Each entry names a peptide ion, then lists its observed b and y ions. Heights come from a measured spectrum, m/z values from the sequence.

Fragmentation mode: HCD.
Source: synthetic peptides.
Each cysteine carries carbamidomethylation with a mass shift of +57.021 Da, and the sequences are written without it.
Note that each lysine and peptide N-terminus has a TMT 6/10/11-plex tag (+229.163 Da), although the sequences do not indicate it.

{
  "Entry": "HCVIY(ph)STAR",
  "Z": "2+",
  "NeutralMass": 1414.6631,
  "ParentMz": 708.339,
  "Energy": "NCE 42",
  "msms": [
  {"mz": 175.119, "height": 100, "assignment": "y1"},
  {"mz": 246.156, "height": 27, "assignment": "y2"},
  {"mz": 347.204, "height": 11, "assignment": "y3"},
  {"mz": 367.229, "height": 61, "assignment": "b1"},
  {"mz": 370.210, "height": 16, "assignment": "b4++"},
  {"mz": 434.236, "height": 15, "assignment": "y4"},
  {"mz": 491.725, "height": 16, "assignment": "b5++"},
  {"mz": 527.260, "height": 64, "assignment": "b2"},
  {"mz": 626.328, "height": 64, "assignment": "b3"},
  {"mz": 677.265, "height": 11, "assignment": "y5"},
  {"mz": 739.412, "height": 33, "assignment": "b4"},
  {"mz": 790.349, "height": 14, "assignment": "y6"},
  {"mz": 889.418, "height": 19, "assignment": "y7"},
  {"mz": 982.442, "height": 10, "assignment": "b5"},
  {"mz": 1049.449, "height": 24, "assignment": "y8"},
  {"mz": 1241.559, "height": 11, "assignment": "b8"}
]
}

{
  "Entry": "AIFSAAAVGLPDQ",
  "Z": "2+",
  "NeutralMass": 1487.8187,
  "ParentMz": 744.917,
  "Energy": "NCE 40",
  "msms": [
  {"mz": 147.076, "height": 52, "assignment": "y1"},
  {"mz": 262.103, "height": 70, "assignment": "y2"},
  {"mz": 301.207, "height": 39, "assignment": "b1"},
  {"mz": 359.156, "height": 100, "assignment": "y3"},
  {"mz": 414.291, "height": 46, "assignment": "b2"},
  {"mz": 472.240, "height": 3, "assignment": "y4"},
  {"mz": 561.360, "height": 35, "assignment": "b3"},
  {"mz": 648.392, "height": 44, "assignment": "b4"},
  {"mz": 719.429, "height": 74, "assignment": "b5"},
  {"mz": 790.466, "height": 99, "assignment": "b6"},
  {"mz": 861.503, "height": 91, "assignment": "b7"},
  {"mz": 960.572, "height": 22, "assignment": "b8"},
  {"mz": 1017.593, "height": 27, "assignment": "b9"},
  {"mz": 1130.677, "height": 1, "assignment": "b10"}
]
}

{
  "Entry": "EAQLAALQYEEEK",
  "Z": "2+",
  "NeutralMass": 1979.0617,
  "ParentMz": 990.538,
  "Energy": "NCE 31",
  "msms": [
  {"mz": 359.213, "height": 57, "assignment": "b1"},
  {"mz": 376.276, "height": 60, "assignment": "y1"},
  {"mz": 430.250, "height": 43, "assignment": "b2"},
  {"mz": 505.318, "height": 39, "assignment": "y2"},
  {"mz": 558.308, "height": 100, "assignment": "b3"},
  {"mz": 634.361, "height": 40, "assignment": "y3"},
  {"mz": 671.393, "height": 84, "assignment": "b4"},
  {"mz": 742.430, "height": 95, "assignment": "b5"},
  {"mz": 763.404, "height": 32, "assignment": "y4"},
  {"mz": 813.467, "height": 88, "assignment": "b6"},
  {"mz": 1167.609, "height": 48, "assignment": "y7"},
  {"mz": 1217.673, "height": 13, "assignment": "b9"},
  {"mz": 1238.647, "height": 54, "assignment": "y8"},
  {"mz": 1309.684, "height": 53, "assignment": "y9"},
  {"mz": 1346.715, "height": 15, "assignment": "b10"},
  {"mz": 1422.768, "height": 28, "assignment": "y10"},
  {"mz": 1475.758, "height": 11, "assignment": "b11"},
  {"mz": 1550.826, "height": 12, "assignment": "y11"},
  {"mz": 1604.801, "height": 13, "assignment": "b12"},
  {"mz": 1621.864, "height": 20, "assignment": "y12"}
]
}

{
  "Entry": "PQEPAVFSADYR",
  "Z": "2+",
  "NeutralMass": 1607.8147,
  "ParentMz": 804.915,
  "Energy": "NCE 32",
  "msms": [
  {"mz": 175.119, "height": 12, "assignment": "y1"},
  {"mz": 338.182, "height": 100, "assignment": "y2"},
  {"mz": 453.209, "height": 1, "assignment": "y3"},
  {"mz": 455.282, "height": 9, "assignment": "b2"},
  {"mz": 584.324, "height": 27, "assignment": "b3"},
  {"mz": 611.278, "height": 1, "assignment": "y5"},
  {"mz": 681.377, "height": 2, "assignment": "b4"},
  {"mz": 752.414, "height": 10, "assignment": "b5"},
  {"mz": 758.347, "height": 2, "assignment": "y6"},
  {"mz": 851.482, "height": 14, "assignment": "b6"},
  {"mz": 857.415, "height": 1, "assignment": "y7"},
  {"mz": 928.452, "height": 1, "assignment": "y8"},
  {"mz": 998.551, "height": 6, "assignment": "b7"},
  {"mz": 1025.505, "height": 22, "assignment": "y9"},
  {"mz": 1085.583, "height": 3, "assignment": "b8"},
  {"mz": 1154.548, "height": 3, "assignment": "y10"},
  {"mz": 1156.620, "height": 2, "assignment": "b9"},
  {"mz": 1271.647, "height": 44, "assignment": "b10"},
  {"mz": 1282.606, "height": 2, "assignment": "y11"}
]
}

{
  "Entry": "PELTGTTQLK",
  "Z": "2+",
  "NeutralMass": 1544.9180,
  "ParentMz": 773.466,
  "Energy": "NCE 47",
  "msms": [
  {"mz": 327.223, "height": 3, "assignment": "b1"},
  {"mz": 376.276, "height": 42, "assignment": "y1"},
  {"mz": 456.266, "height": 100, "assignment": "b2"},
  {"mz": 489.360, "height": 18, "assignment": "y2"},
  {"mz": 569.350, "height": 25, "assignment": "b3"},
  {"mz": 617.418, "height": 8, "assignment": "y3"},
  {"mz": 670.397, "height": 14, "assignment": "b4"},
  {"mz": 718.466, "height": 5, "assignment": "y4"},
  {"mz": 727.419, "height": 14, "assignment": "b5"},
  {"mz": 819.514, "height": 2, "assignment": "y5"},
  {"mz": 828.466, "height": 8, "assignment": "b6"},
  {"mz": 876.535, "height": 7, "assignment": "y6"},
  {"mz": 929.514, "height": 5, "assignment": "b7"},
  {"mz": 977.583, "height": 3, "assignment": "y7"},
  {"mz": 1057.573, "height": 4, "assignment": "b8"}
]
}

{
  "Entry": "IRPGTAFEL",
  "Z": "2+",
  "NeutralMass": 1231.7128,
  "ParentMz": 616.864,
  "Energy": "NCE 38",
  "msms": [
  {"mz": 132.102, "height": 16, "assignment": "y1"},
  {"mz": 261.145, "height": 6, "assignment": "y2"},
  {"mz": 327.218, "height": 3, "assignment": "b4++"},
  {"mz": 343.254, "height": 9, "assignment": "b1"},
  {"mz": 377.742, "height": 5, "assignment": "b5++"},
  {"mz": 408.213, "height": 3, "assignment": "y3"},
  {"mz": 413.261, "height": 26, "assignment": "b6++"},
  {"mz": 486.795, "height": 42, "assignment": "b7++"},
  {"mz": 499.355, "height": 12, "assignment": "b2"},
  {"mz": 551.316, "height": 100, "assignment": "b8++"},
  {"mz": 734.372, "height": 8, "assignment": "y7"},
  {"mz": 754.477, "height": 3, "assignment": "b5"},
  {"mz": 825.514, "height": 15, "assignment": "b6"},
  {"mz": 890.473, "height": 7, "assignment": "y8"},
  {"mz": 972.583, "height": 12, "assignment": "b7"},
  {"mz": 1101.625, "height": 7, "assignment": "b8"}
]
}

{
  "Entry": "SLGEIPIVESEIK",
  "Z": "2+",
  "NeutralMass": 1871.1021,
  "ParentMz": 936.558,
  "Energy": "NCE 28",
  "msms": [
  {"mz": 317.202, "height": 9, "assignment": "b1"},
  {"mz": 376.276, "height": 33, "assignment": "y1"},
  {"mz": 430.286, "height": 11, "assignment": "b2"},
  {"mz": 487.308, "height": 5, "assignment": "b3"},
  {"mz": 489.360, "height": 21, "assignment": "y2"},
  {"mz": 572.345, "height": 4, "assignment": "y8++"},
  {"mz": 616.350, "height": 51, "assignment": "b4"},
  {"mz": 618.402, "height": 7, "assignment": "y3"},
  {"mz": 705.434, "height": 19, "assignment": "y4"},
  {"mz": 729.434, "height": 100, "assignment": "b5"},
  {"mz": 826.487, "height": 4, "assignment": "b6"},
  {"mz": 834.477, "height": 13, "assignment": "y5"},
  {"mz": 933.545, "height": 14, "assignment": "y6"},
  {"mz": 939.571, "height": 13, "assignment": "b7"},
  {"mz": 1038.640, "height": 9, "assignment": "b8"},
  {"mz": 1046.630, "height": 3, "assignment": "y7"},
  {"mz": 1143.682, "height": 95, "assignment": "y8"},
  {"mz": 1167.682, "height": 6, "assignment": "b9"},
  {"mz": 1256.766, "height": 14, "assignment": "y9"},
  {"mz": 1383.757, "height": 9, "assignment": "b11"},
  {"mz": 1442.830, "height": 11, "assignment": "y11"},
  {"mz": 1496.841, "height": 9, "assignment": "b12"},
  {"mz": 1555.914, "height": 4, "assignment": "y12"}
]
}

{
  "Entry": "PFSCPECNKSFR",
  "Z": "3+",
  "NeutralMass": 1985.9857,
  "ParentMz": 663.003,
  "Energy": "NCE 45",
  "msms": [
  {"mz": 175.119, "height": 100, "assignment": "y1"},
  {"mz": 322.187, "height": 9, "assignment": "y2"},
  {"mz": 327.223, "height": 4, "assignment": "b1"},
  {"mz": 409.219, "height": 9, "assignment": "y3"},
  {"mz": 474.291, "height": 34, "assignment": "b2"},
  {"mz": 561.323, "height": 32, "assignment": "b3"},
  {"mz": 633.827, "height": 6, "assignment": "y8++"},
  {"mz": 721.354, "height": 31, "assignment": "b4"},
  {"mz": 1040.551, "height": 15, "assignment": "y6"},
  {"mz": 1169.594, "height": 11, "assignment": "y7"},
  {"mz": 1221.523, "height": 4, "assignment": "b8"},
  {"mz": 1266.646, "height": 29, "assignment": "y8"},
  {"mz": 1513.709, "height": 6, "assignment": "y10"},
  {"mz": 1660.777, "height": 5, "assignment": "y11"}
]
}

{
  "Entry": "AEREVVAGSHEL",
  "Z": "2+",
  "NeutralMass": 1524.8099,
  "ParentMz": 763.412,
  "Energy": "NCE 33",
  "msms": [
  {"mz": 261.145, "height": 1, "assignment": "y2"},
  {"mz": 301.207, "height": 2, "assignment": "b1"},
  {"mz": 398.203, "height": 13, "assignment": "y3"},
  {"mz": 430.250, "height": 4, "assignment": "b2"},
  {"mz": 485.235, "height": 3, "assignment": "y4"},
  {"mz": 492.787, "height": 1, "assignment": "b7++"},
  {"mz": 521.298, "height": 2, "assignment": "b8++"},
  {"mz": 542.257, "height": 6, "assignment": "y5"},
  {"mz": 564.814, "height": 9, "assignment": "b9++"},
  {"mz": 586.351, "height": 1, "assignment": "b3"},
  {"mz": 613.294, "height": 7, "assignment": "y6"},
  {"mz": 633.344, "height": 60, "assignment": "b10++"},
  {"mz": 697.865, "height": 100, "assignment": "b11++"},
  {"mz": 712.362, "height": 4, "assignment": "y7"},
  {"mz": 715.394, "height": 3, "assignment": "b4"},
  {"mz": 811.431, "height": 2, "assignment": "y8"},
  {"mz": 814.462, "height": 3, "assignment": "b5"},
  {"mz": 913.530, "height": 8, "assignment": "b6"},
  {"mz": 984.568, "height": 6, "assignment": "b7"},
  {"mz": 1041.589, "height": 5, "assignment": "b8"},
  {"mz": 1096.575, "height": 2, "assignment": "y10"},
  {"mz": 1128.621, "height": 14, "assignment": "b9"},
  {"mz": 1225.617, "height": 1, "assignment": "y11"},
  {"mz": 1265.680, "height": 2, "assignment": "b10"}
]
}

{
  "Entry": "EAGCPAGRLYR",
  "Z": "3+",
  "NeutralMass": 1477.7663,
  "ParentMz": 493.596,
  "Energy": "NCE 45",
  "msms": [
  {"mz": 175.119, "height": 76, "assignment": "y1"},
  {"mz": 332.698, "height": 2, "assignment": "y5++"},
  {"mz": 338.182, "height": 14, "assignment": "y2"},
  {"mz": 359.213, "height": 59, "assignment": "b1"},
  {"mz": 368.217, "height": 2, "assignment": "y6++"},
  {"mz": 416.743, "height": 13, "assignment": "y7++"},
  {"mz": 430.250, "height": 69, "assignment": "b2"},
  {"mz": 451.266, "height": 20, "assignment": "y3"},
  {"mz": 487.271, "height": 100, "assignment": "b3"},
  {"mz": 496.758, "height": 3, "assignment": "y8++"},
  {"mz": 514.761, "height": 7, "assignment": "b8++"},
  {"mz": 560.788, "height": 14, "assignment": "y10++"},
  {"mz": 571.303, "height": 2, "assignment": "b9++"},
  {"mz": 647.302, "height": 31, "assignment": "b4"},
  {"mz": 652.835, "height": 1, "assignment": "b10++"},
  {"mz": 664.389, "height": 2, "assignment": "y5"},
  {"mz": 735.426, "height": 2, "assignment": "y6"},
  {"mz": 832.479, "height": 8, "assignment": "y7"},
  {"mz": 872.413, "height": 3, "assignment": "b7"},
  {"mz": 1049.531, "height": 2, "assignment": "y9"},
  {"mz": 1120.568, "height": 3, "assignment": "y10"}
]
}

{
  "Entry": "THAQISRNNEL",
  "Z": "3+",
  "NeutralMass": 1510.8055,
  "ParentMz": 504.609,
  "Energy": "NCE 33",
  "msms": [
  {"mz": 132.102, "height": 17, "assignment": "y1"},
  {"mz": 234.642, "height": 59, "assignment": "b2++"},
  {"mz": 261.145, "height": 1, "assignment": "y2"},
  {"mz": 270.161, "height": 23, "assignment": "b3++"},
  {"mz": 331.218, "height": 13, "assignment": "b1"},
  {"mz": 334.190, "height": 100, "assignment": "b4++"},
  {"mz": 390.732, "height": 9, "assignment": "b5++"},
  {"mz": 434.248, "height": 2, "assignment": "b6++"},
  {"mz": 468.277, "height": 80, "assignment": "b2"},
  {"mz": 487.257, "height": 1, "assignment": "y8++"},
  {"mz": 512.298, "height": 5, "assignment": "b7++"},
  {"mz": 539.314, "height": 44, "assignment": "b3"},
  {"mz": 569.320, "height": 8, "assignment": "b8++"},
  {"mz": 626.341, "height": 32, "assignment": "b9++"},
  {"mz": 645.331, "height": 5, "assignment": "y5"},
  {"mz": 667.372, "height": 13, "assignment": "b4"},
  {"mz": 690.863, "height": 42, "assignment": "b10++"},
  {"mz": 732.363, "height": 54, "assignment": "y6"},
  {"mz": 780.457, "height": 1, "assignment": "b5"},
  {"mz": 845.448, "height": 48, "assignment": "y7"},
  {"mz": 973.506, "height": 16, "assignment": "y8"},
  {"mz": 1044.543, "height": 3, "assignment": "y9"}
]
}

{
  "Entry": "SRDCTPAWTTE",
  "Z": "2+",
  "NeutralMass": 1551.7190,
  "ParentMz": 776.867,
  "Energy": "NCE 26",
  "msms": [
  {"mz": 148.060, "height": 5, "assignment": "y1"},
  {"mz": 249.108, "height": 28, "assignment": "y2"},
  {"mz": 350.156, "height": 15, "assignment": "y3"},
  {"mz": 425.208, "height": 2, "assignment": "b5++"},
  {"mz": 473.303, "height": 2, "assignment": "b2"},
  {"mz": 509.253, "height": 20, "assignment": "b7++"},
  {"mz": 536.235, "height": 9, "assignment": "y4"},
  {"mz": 588.330, "height": 31, "assignment": "b3"},
  {"mz": 602.293, "height": 68, "assignment": "b8++"},
  {"mz": 652.816, "height": 100, "assignment": "b9++"},
  {"mz": 703.340, "height": 75, "assignment": "b10++"},
  {"mz": 704.325, "height": 22, "assignment": "y6"},
  {"mz": 748.361, "height": 3, "assignment": "b4"},
  {"mz": 805.373, "height": 6, "assignment": "y7"},
  {"mz": 849.409, "height": 16, "assignment": "b5"},
  {"mz": 965.403, "height": 5, "assignment": "y8"},
  {"mz": 1017.498, "height": 15, "assignment": "b7"},
  {"mz": 1203.578, "height": 15, "assignment": "b8"},
  {"mz": 1304.625, "height": 6, "assignment": "b9"}
]
}

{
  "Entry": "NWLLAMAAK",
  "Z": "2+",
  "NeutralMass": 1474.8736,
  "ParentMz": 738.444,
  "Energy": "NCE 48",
  "msms": [
  {"mz": 344.213, "height": 100, "assignment": "b1"},
  {"mz": 376.276, "height": 30, "assignment": "y1"},
  {"mz": 447.313, "height": 15, "assignment": "y2"},
  {"mz": 518.350, "height": 11, "assignment": "y3"},
  {"mz": 530.292, "height": 52, "assignment": "b2"},
  {"mz": 643.377, "height": 32, "assignment": "b3"},
  {"mz": 649.390, "height": 7, "assignment": "y4"},
  {"mz": 720.428, "height": 7, "assignment": "y5"},
  {"mz": 756.461, "height": 16, "assignment": "b4"},
  {"mz": 827.498, "height": 10, "assignment": "b5"},
  {"mz": 833.512, "height": 3, "assignment": "y6"},
  {"mz": 958.538, "height": 1, "assignment": "b6"}
]
}